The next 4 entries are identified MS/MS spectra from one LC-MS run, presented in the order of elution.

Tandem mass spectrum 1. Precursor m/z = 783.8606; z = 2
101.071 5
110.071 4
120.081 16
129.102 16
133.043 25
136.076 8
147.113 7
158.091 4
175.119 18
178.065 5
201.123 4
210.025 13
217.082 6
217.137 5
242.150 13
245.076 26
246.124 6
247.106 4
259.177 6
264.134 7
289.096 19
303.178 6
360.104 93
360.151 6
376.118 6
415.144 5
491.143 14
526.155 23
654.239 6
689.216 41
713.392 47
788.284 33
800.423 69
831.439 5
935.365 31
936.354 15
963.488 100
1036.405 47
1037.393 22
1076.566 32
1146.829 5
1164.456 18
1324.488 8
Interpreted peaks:
m/z 175.119: y1
m/z 303.178: y2
m/z 713.392: y6
m/z 800.423: y7
m/z 963.488: y8
m/z 1076.566: y9
m/z 245.076: b2
m/z 360.104: b3
m/z 491.143: b4
m/z 158.091: y1-NH3
m/z 217.082: a2
m/z 376.118: EDM internal
m/z 101.071: imm. Q
m/z 136.076: imm. Y
First choice: DEDMLYSPELAQR 99%
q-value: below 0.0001
Organism: Homo sapiens

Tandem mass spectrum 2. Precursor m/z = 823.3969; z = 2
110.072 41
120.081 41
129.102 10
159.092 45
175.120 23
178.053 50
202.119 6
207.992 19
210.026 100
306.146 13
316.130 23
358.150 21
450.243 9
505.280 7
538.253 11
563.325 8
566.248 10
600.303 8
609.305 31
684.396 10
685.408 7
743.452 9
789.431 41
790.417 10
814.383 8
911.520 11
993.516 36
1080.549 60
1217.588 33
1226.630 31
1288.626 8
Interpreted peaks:
m/z 175.120: y1
m/z 450.243: y4
m/z 563.325: y5
m/z 789.431: y7
m/z 993.516: y9
m/z 1080.549: y10
m/z 1217.588: y11
m/z 609.305: y11++
m/z 1288.626: y12
m/z 358.150: b3
m/z 566.248: b5
m/z 600.303: y11-H2O++
m/z 538.253: a5
m/z 814.383: parent-H2O++
m/z 110.072: imm. H
m/z 120.081: imm. F
m/z 159.092: imm. W
First choice: GNWAHSGFPEIAFGR 99%
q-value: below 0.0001
Organism: Homo sapiens

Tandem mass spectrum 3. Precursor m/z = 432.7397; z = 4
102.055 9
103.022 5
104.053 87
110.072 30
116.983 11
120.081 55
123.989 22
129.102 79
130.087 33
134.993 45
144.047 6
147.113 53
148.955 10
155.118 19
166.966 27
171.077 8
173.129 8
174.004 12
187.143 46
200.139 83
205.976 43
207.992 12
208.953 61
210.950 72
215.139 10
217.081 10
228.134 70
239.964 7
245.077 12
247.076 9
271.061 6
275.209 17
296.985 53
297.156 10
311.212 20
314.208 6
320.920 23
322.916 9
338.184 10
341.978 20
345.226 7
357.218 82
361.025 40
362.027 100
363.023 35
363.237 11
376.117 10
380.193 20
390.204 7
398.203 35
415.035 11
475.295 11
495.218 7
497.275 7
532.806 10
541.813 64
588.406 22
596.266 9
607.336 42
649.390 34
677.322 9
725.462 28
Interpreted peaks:
m/z 147.113: y1
m/z 275.209: y2
m/z 588.406: y5
m/z 725.462: y6
m/z 363.237: y6++
m/z 541.813: y9++
m/z 607.336: y10++
m/z 228.134: b2
m/z 129.102: y1-H2O
m/z 130.087: y1-NH3
m/z 475.295: y8-H2O++
m/z 532.806: y9-H2O++
m/z 297.156: b3-H2O
m/z 398.203: b4-H2O
m/z 497.275: b5-H2O
m/z 200.139: a2
m/z 314.208: TVL internal
m/z 338.184: HTV internal
m/z 376.117: MDE internal
m/z 380.193: EIH internal
m/z 495.218: DEIH internal
m/z 102.055: imm. E
m/z 104.053: imm. M
m/z 110.072: imm. H
First choice: NLSTVMDEIHTVLKK 99%
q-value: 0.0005
Organism: Homo sapiens

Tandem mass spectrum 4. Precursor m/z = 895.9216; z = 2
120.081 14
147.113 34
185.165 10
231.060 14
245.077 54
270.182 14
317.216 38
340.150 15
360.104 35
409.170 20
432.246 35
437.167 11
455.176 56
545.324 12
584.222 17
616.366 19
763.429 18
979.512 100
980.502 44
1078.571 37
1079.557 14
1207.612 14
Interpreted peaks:
m/z 147.113: y1
m/z 317.216: y3
m/z 432.246: y4
m/z 545.324: y5
m/z 616.366: y6
m/z 763.429: y7
m/z 979.512: y9
m/z 1078.571: y10
m/z 1207.612: y11
m/z 340.150: b3
m/z 455.176: b4
m/z 584.222: b5
m/z 437.167: b4-H2O
m/z 231.060: DD internal
m/z 245.077: DE internal
m/z 360.104: DDE internal
m/z 120.081: imm. F
First choice: (-17.03)-QLDDEEVSEFALDGLK 99%
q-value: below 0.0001
Organism: Homo sapiens

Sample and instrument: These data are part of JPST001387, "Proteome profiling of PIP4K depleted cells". The sample was prepared from Homo sapiens. Digestion: trypsin. Acquired on Q Exactive.